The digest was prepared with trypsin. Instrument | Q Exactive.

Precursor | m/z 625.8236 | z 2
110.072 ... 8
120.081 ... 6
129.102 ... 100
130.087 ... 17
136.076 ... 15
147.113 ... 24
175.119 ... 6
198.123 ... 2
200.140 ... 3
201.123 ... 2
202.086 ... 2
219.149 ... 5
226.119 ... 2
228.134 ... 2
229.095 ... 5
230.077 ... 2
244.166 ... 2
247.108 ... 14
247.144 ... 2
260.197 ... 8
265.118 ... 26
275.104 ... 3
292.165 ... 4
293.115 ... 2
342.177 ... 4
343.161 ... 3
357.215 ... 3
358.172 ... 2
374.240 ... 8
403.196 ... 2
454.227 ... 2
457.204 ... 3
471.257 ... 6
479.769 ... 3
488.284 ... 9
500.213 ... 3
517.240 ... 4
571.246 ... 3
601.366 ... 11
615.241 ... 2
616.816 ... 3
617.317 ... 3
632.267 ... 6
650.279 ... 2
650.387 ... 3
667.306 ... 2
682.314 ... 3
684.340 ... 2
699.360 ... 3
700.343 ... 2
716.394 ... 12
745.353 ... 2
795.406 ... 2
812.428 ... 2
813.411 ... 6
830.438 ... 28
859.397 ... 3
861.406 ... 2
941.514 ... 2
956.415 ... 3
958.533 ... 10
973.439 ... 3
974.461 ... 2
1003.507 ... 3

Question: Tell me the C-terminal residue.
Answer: Residue: lysine (K).

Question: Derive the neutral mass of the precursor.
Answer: It is 1249.633 Da, since (m/z − 1.00728) × 2 gives that value.

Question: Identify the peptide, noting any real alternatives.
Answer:
1) EYKNDLNNLK (0.99)

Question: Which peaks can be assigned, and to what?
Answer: 129.102 y1-H2O | 130.087 y1-NH3 | 136.076 imm. Y | 147.113 y1 | 200.140 internal LN-CO | 228.134 internal LN | 229.095 internal NN | 230.077 internal ND | 260.197 y2 | 265.118 a2 | 275.104 b2-H2O | 292.165 internal YK | 293.115 b2 | 342.177 internal LNN | 343.161 internal NDL | 357.215 y3-NH3 | 358.172 internal KND | 374.240 y3 | 403.196 b3-H2O | 457.204 internal NDLN | 471.257 y4-NH3 | 479.769 y8^2 | 488.284 y4 | 517.240 b4-H2O | 601.366 y5 | 616.816 precursor-H2O^2 | 617.317 precursor-H2O^2 isotope | 632.267 b5-H2O | 650.279 b5 | 716.394 y6 | 745.353 b6-H2O | 812.428 y7-H2O | 813.411 y7-NH3 | 830.438 y7 | 859.397 b7-H2O | 941.514 y8-NH3 | 958.533 y8 | 973.439 b8-H2O

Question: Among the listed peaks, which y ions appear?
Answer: y1, y2, y3, y4, y5, y6, y7 and y8.

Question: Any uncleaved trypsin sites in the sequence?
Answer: Yes; the enzyme missed 1, after K3.

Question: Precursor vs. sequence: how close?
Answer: m/z calculated: 625.8224. Resulting error: +1.9 ppm.